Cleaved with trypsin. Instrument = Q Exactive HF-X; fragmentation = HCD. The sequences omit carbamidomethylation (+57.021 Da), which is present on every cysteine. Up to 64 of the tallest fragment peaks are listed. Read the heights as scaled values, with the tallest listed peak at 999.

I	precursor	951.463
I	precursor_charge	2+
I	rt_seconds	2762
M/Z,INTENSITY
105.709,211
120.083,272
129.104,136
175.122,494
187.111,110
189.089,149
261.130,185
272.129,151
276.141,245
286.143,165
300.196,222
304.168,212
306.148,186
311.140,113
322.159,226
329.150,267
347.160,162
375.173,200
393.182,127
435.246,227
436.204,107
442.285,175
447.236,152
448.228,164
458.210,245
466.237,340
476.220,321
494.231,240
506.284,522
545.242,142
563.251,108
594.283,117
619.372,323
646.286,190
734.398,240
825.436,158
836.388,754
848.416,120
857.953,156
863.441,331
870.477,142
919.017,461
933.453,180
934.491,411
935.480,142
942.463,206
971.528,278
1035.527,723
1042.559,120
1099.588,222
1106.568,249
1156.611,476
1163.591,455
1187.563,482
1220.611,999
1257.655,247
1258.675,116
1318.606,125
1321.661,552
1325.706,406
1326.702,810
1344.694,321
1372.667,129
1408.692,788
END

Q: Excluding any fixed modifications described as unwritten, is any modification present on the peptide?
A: The answer is yes: oxidation on M18.

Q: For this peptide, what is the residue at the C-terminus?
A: R = arginine.

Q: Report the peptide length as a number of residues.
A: It has 19 residues.

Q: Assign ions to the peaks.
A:
- 175.12: y1 +R
- 322.16: y2 +M[+15.9949]
- 435.25: y3 +L
- 506.28: y4 +A
- 619.37: y5 +I
- 734.40: y6 +D
- 863.44: y7 +E
- 1035.53: y9 +TA
- 1106.57: y10 +A
- 1163.59: y11 +G
- 1220.61: y12 +G
- 1321.66: y13 +T
- 1408.69: y14 +S
- 189.09: b2 +TS
- 347.16: b4 +TG
- 494.23: b5 +F
- 442.29: y4-64
- 870.48: y8-64
- 971.53: y9-64
- 1099.59: y11-64
- 1156.61: y12-64
- 1257.66: y13-64
- 1344.69: y14-64
- 848.42: y17-18^2
- 272.13: b3-18
- 329.15: b4-18
- 476.22: b5-18
- 563.25: b6-18
- 466.24: a5
- 942.46: precursor-18^2
- 261.13: int LM[+15.9949]
- 306.15: int TGF
- 393.18: int STGF
- 120.08: immonium F

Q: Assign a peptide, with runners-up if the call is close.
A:
1. TSTGFSTGGATAEDIALM[+15.9949]R (very high, 99%)